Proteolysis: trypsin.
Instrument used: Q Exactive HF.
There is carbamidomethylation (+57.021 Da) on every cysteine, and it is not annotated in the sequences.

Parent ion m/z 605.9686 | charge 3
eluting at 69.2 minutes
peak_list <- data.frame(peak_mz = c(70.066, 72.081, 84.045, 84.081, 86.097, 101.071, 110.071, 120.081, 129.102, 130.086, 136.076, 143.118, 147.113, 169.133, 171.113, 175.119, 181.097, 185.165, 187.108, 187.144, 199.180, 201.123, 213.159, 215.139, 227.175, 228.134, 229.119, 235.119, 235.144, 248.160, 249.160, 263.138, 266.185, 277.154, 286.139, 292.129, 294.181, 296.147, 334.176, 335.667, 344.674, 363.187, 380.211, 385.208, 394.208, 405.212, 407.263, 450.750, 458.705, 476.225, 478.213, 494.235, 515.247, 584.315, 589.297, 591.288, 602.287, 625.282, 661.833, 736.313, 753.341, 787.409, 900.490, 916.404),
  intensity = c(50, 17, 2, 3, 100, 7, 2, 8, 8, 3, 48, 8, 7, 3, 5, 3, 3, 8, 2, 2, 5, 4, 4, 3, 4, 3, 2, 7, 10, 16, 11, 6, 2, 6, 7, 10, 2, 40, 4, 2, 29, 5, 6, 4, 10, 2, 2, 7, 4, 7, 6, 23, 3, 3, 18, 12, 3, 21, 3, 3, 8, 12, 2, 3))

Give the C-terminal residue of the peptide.
It is lysine (K).

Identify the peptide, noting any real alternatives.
{"PHTSAPPVLYQFDDTK": "very strong"}

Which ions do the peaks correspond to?
imm L/I 86.10, imm P 70.07, imm Y 136.08, b6^2 296.15, b7^2 344.67, b5 494.24, y5 625.28, imm V 72.08, y2 248.16, b6 591.29, b8 787.41, LY-CO internal 249.16, YQ internal 292.13, b8^2 394.21, VL-CO internal 185.17, imm F 120.08, y1-H2O 129.10, y6 753.34, b5-H2O 476.23, imm Q 101.07, b9^2 450.75, b2 235.12, y1 147.11, LY internal 277.15, y4 478.21, y3 363.19, y7^2 458.71, VL internal 213.16, y6-NH3 736.31, y7 916.40, y11^2 661.83, y1-NH3 130.09, y8^2 515.25, imm K-NH3 84.08, PPV internal 294.18, b7-H2O^2 335.67, b9 900.49, imm H 110.07, imm Q-NH3 84.05, PPVL internal 407.26, LYQ internal 405.21

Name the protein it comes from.
6-phosphogluconolactonase (CNAG_02133, J9VQJ2), residues 2 to 17.

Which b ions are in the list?
b2, b5, b6, b7, b8 and b9.